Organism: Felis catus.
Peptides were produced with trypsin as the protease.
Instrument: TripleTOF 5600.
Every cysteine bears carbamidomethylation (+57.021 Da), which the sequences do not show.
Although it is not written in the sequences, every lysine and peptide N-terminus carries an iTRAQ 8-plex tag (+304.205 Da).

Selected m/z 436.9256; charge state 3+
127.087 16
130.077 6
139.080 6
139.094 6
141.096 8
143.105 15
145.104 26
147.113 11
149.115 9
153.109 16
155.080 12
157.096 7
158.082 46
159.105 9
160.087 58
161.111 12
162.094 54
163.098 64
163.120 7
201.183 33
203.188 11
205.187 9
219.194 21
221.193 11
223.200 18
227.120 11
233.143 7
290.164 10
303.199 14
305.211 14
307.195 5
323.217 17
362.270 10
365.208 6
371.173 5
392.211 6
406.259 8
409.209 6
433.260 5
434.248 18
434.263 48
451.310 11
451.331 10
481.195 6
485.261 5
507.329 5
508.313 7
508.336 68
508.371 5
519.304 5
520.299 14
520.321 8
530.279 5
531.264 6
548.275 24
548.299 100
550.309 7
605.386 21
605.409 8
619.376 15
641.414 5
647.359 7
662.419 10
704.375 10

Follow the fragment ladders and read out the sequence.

The precursor sits at m/z 436.9256 with charge 3+, so the neutral mass is 1307.755 Da.

y ions: C-terminus first, starting mass water plus a proton (19.018):
y1 451.310: +432.292 = K(+304.21)
y2 508.336: +57.026 = G
y3 605.386: +97.050 = P
y4 662.419: +57.033 = G
MH+ minus the last y ion: 646.34 = an unassigned stretch

We read the b series from the N-terminus, starting from a proton (1.007):
b1 434.248: +433.241 = E with the terminal +304.21
b2 548.299: +114.051 = N
b3 647.359: +99.060 = V
b4 704.375: +57.016 = G
Interval from the last b ion to the full peptide (MH+ less H2O): 586.38 = an unassigned stretch

Match: ENVGPGK, calculated mass 1307.766 Da.

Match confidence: 0.99
Peak assignments: {"303.20": "y3++", "305.21": "whole tag", "406.26": "a1", "434.25": "b1", "451.31": "y1", "508.34": "y2", "520.30": "a2", "530.28": "b2-H2O", "531.26": "b2-NH3", "548.30": "b2", "605.39": "y3", "619.38": "a3", "647.36": "b3", "662.42": "y4", "704.38": "b4"}